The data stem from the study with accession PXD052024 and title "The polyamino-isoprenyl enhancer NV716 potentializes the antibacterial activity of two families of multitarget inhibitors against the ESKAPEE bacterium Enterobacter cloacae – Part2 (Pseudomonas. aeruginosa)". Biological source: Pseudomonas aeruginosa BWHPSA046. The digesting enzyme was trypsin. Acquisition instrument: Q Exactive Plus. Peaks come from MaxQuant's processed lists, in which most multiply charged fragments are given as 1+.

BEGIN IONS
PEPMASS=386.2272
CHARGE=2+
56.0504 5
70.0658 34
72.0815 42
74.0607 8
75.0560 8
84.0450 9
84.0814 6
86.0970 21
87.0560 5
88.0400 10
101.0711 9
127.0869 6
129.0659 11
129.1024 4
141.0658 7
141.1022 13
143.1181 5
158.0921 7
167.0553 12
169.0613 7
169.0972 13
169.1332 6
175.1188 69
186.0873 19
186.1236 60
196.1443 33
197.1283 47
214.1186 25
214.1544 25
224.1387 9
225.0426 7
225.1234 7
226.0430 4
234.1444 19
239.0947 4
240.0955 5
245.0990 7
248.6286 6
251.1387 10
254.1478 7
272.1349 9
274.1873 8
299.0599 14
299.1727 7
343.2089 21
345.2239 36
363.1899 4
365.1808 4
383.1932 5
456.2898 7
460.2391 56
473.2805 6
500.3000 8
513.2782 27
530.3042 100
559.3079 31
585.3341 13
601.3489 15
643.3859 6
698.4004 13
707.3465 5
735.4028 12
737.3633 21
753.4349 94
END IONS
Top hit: QIGQAVR
Estimated probability: 98%
Mods: none; Chemical formula: C32H58N12O10; Calculated monoisotopic mass: 770.4399 Da; Error: -0.1 ppm; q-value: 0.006; Protein match: Phospho-N-acetylmuramoyl-pentapeptide-transferase (mraY, Q9HVZ8); Position in protein: 52-58; Observed mass: 770.440 Da
What each peak is: 175.12 [y1 +R] | 274.19 [y2 +V] | 345.22 [y3 +A] | 473.28 [y4 +Q] | 530.30 [y5 +G] | 643.39 [y6 +I] | 299.17 [b3 +QIG] | 158.09 [y1-NH3] | 513.28 [y5-NH3] | 224.14 [b2-H2O] | 225.12 [b2-NH3] | 101.07 [a1] | 214.15 [a2] | 72.08 [immonium V] | 84.05 [immonium Q-NH3] | 86.10 [immonium L/I]